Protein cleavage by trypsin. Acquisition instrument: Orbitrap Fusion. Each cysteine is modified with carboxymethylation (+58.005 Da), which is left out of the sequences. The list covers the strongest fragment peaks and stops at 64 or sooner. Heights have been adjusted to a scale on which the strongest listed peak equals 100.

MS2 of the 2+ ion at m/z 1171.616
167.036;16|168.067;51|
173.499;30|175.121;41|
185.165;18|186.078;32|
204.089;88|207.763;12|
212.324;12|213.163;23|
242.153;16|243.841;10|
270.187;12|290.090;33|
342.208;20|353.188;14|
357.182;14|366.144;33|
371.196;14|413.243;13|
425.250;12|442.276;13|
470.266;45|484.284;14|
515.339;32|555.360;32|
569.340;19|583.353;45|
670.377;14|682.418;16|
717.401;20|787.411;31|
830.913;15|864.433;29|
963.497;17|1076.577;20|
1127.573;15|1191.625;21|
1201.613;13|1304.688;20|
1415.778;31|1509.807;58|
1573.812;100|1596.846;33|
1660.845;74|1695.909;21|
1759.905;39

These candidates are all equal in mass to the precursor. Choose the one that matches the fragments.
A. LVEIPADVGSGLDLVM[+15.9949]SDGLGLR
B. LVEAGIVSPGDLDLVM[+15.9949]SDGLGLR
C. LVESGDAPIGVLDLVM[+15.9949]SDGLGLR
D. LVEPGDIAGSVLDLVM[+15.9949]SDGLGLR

B (LVEAGIVSPGDLDLVM[+15.9949]SDGLGLR).

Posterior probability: 0.99
Peaks accounted for: 175.121: y1, 185.165: a2, 213.163: b2, 242.153: int AGI, 270.187: int GIV, 342.208: b3, 357.182: int VEAG, 371.196: int EAGI, 413.243: b4, 470.266: b5, 515.339: y5, 555.360: a6, 583.353: b6, 682.418: b7, 717.401: y7, 787.411: y15++, 830.913: y16++, 864.433: y8, 963.497: y9, 1076.577: y10, 1191.625: y11, 1304.688: y12, 1509.807: y15-CH4SO, 1573.812: y15, 1596.846: y16-CH4SO, 1660.845: y16, 1695.909: y17-CH4SO, 1759.905: y17